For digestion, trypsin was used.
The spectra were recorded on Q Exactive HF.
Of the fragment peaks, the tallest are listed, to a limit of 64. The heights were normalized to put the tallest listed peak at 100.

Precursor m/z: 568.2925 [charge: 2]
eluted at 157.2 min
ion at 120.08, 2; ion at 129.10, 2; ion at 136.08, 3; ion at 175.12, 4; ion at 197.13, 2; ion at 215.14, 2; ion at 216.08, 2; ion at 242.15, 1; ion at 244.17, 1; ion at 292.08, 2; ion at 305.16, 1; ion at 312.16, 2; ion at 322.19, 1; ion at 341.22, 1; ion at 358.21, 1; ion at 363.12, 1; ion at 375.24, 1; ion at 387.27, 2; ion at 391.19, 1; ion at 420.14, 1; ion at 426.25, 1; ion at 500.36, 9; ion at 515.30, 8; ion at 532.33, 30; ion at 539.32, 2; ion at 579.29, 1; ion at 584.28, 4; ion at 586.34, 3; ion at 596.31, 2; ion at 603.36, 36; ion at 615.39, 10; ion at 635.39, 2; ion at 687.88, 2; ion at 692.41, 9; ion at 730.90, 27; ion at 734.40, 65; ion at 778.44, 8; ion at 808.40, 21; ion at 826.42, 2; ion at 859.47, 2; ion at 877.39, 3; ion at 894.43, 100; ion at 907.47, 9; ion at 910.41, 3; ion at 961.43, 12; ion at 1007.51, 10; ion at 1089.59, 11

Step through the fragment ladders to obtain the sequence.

The precursor appears at m/z 568.2925 with charge 2+; its neutral mass is 1134.570 Da.

y series, C-terminal residue first, counted from water plus a proton (19.018):
y1 175.12: +156.10 = R
y2 322.19: +147.07 = F
y4 532.33: +210.14 = tentatively L/I + P, order unknown
y5 603.36: +71.03 = A
y6 734.40: +131.04 = M
y7 894.43: +160.03 = C(+57.02)
y8 1007.51: +113.08 = L/I
From the last y ion to the whole peptide (MH+): 128.07 = tentatively Q, or A + G, order unknown

Putting the steps together: [128.07]LC(+57.02)MA[210.14]FR. This is not a full sequence. L stands for leucine or isoleucine, which have the same mass.

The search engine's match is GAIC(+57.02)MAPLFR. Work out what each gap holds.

128.07 Da is GA, whose residues add up to 128.059.
210.14 Da is PL, whose residues add up to 210.137.
The peptide's calculated mass is 1134.568 Da.

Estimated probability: 99%
Matched peaks: 175.12 y1 +R | 322.19 y2 +F | 532.33 y4 +PL | 603.36 y5 +A | 734.40 y6 +M | 894.43 y7 +C(+57.02) | 1007.51 y8 +I | 242.15 b3 +GAI | 305.16 y2-NH3 | 515.30 y4-NH3 | 586.34 y5-NH3 | 292.08 int C(+57.02)M | 358.21 int PLF | 363.12 int C(+57.02)MA | 120.08 immonium F
Probable second peptide in the scan: EISQRPDVYDLLVR (3+, m/z 568.31): 387.27 y3 | 500.36 y4 | 615.39 y5 | 1089.59 y9